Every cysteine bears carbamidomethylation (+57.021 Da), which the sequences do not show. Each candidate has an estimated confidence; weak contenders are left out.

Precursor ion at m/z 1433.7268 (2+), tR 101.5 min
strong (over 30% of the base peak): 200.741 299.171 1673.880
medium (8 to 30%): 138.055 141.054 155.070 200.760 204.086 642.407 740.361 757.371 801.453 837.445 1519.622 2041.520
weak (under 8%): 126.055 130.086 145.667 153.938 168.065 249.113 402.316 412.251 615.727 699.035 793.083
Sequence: NAILTDEIYCPPETSVLLASYAVQAK
Match probability: 60%
Other possibilities: n/a
Interpreted peaks: 837.445 is y8+, 299.171 is b3+, 412.251 is b4+, 757.371 is b7+, 130.086 is y1-NH3+

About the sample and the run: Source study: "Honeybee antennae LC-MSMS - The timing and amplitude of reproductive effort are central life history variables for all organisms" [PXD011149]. Sample source (organism): Apis mellifera. Cleavage enzyme: trypsin. Data acquired on Q Exactive.